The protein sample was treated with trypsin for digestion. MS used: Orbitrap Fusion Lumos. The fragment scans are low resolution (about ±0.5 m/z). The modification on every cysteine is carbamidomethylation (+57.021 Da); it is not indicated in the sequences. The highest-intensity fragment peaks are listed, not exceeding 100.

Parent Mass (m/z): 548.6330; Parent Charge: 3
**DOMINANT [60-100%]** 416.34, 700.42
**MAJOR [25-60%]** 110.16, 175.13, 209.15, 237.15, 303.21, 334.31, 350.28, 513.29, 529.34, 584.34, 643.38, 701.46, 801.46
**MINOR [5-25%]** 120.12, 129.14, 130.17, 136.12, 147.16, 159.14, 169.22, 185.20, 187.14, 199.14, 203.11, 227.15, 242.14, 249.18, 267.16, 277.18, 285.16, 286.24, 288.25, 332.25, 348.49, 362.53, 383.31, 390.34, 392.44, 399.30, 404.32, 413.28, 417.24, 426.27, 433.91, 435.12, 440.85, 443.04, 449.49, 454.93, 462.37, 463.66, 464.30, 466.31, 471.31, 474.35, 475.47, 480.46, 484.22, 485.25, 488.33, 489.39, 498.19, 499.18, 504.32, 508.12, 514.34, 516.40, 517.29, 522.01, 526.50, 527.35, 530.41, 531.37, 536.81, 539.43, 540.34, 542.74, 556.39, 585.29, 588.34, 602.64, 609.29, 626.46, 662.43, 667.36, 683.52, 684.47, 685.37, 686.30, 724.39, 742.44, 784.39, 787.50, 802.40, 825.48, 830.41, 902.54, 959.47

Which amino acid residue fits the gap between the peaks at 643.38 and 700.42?
They sit 57.04 apart, and that matches glycine (G) (residue mass 57.02).

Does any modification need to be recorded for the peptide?
No, none to report.

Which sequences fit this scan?
HVLYATGTTGNLIQR 0.99

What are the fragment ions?
y1	175.13
y2	303.21
y3	416.34
y4	529.34
y5	643.38
y6	700.42
y7	801.46
y8	902.54
y9	959.47
y9^2	480.46
b2	237.15
b3	350.28
b4	513.29
b5	584.34
b6	685.37
b7	742.44
y2-H2O	285.16
b3-H2O	332.25
b6-H2O	667.36
a2	209.15
imm(H)	110.16
imm(Y)	136.12
y3 isotope	417.24
b4 isotope	514.34
b5 isotope	585.29
y6 isotope	701.46
y7 isotope	802.40

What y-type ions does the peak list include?
y1, y2, y3, y4, y5, y6, y7, y8 and y9.

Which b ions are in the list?
b2, b3, b4, b5, b6 and b7.